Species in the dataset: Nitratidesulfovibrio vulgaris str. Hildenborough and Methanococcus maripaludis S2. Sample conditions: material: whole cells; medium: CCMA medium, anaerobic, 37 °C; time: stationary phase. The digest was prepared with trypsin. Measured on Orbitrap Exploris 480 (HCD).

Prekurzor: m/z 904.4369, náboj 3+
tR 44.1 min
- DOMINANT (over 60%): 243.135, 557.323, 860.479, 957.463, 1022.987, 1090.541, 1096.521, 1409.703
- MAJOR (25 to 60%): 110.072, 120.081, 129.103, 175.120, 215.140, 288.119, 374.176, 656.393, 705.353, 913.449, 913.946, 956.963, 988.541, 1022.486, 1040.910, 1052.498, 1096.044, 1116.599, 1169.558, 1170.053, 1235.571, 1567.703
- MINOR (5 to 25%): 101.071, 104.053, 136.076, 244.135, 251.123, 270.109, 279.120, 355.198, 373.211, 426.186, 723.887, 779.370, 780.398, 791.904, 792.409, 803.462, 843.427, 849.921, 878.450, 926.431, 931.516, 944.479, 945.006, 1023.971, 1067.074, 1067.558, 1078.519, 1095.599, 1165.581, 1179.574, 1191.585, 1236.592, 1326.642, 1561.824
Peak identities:
957.463 → y18++ M+1
243.135 → b2+
1022.987 → y19++ M+1
120.081 → Imm-F
956.963 → y18++
1170.053 → y21++ M+1
1022.486 → y19++
913.946 → y17++ M+1
175.120 → y1+
215.140 → a2+
374.176 → b3+
913.449 → y17++
1169.558 → y21++
779.370 → y6+
792.409 → y14++ M+1
1326.642 → y11+
791.904 → y14++
104.053 → Imm-M
878.450 → y7+
1179.574 → y10+
1078.519 → y9+
426.186 → int. MFF
Matches:
#1 LEMFFMSGADAGKFTEAVKEMTDR	very likely
Modified residues: none | Elemental formula: C118H183N29O38S3 | Share of listed intensity explained: 40% | Bonds covered: 12 of 23 | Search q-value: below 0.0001 | Organism: Methanococcus maripaludis | Observed mass: 2710.289 Da